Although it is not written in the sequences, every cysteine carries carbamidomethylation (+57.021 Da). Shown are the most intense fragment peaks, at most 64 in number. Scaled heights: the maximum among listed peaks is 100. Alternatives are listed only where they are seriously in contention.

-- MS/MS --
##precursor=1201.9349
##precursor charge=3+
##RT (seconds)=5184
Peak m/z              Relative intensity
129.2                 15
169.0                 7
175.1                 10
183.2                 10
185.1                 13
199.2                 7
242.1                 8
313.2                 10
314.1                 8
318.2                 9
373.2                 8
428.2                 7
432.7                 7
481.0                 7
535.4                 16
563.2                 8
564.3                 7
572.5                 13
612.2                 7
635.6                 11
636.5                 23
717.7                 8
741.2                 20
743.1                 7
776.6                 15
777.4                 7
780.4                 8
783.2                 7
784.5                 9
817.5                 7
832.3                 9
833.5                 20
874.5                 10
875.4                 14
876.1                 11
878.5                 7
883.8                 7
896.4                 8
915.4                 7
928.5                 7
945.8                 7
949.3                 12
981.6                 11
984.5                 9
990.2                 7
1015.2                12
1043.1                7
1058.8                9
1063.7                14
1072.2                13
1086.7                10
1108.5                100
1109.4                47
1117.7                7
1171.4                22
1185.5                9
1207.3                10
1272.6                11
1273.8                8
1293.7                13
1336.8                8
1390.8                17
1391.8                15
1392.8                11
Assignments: y8 at 896.4, b2 at 185.1, b3 at 313.2, b5 at 563.2, b13^2+ at 741.2, b14^2+ at 776.6, b16^2+ at 883.8, b18^2+ at 990.2, y1-18 at 129.2, y8-18 at 878.5, b16-18^2+ at 874.5, a5 at 535.4
Proposed peptides:
* AIQLHPQCHGQPIALTVNYVAPIADGDFDVDTK, probable, 90%
Mass error: +0.0 ppm
Matched intensity: 17%
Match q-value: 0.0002
Protein match: Acyl-CoA thioesterase (MSMEG_0580, A0QQ02)
Position in protein: 44-76
Species: Mycolicibacterium smegmatis
Residues whose order the peaks leave open: A1-I2, L4-H5, P6-I13, L15-T16, V17-N18, Y19-D25, G26-K33

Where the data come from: Source organism: Mycolicibacterium smegmatis. Conditions of this sample: material: whole cells; medium: Middlebrook 7H9; time: mid-exponential phase (OD600 0.8); genotype: wild type. Proteolytic enzyme: trypsin. Tandem mass spectra were obtained on Orbitrap Fusion. Low-resolution MS/MS; allow 0.5 m/z on fragment masses.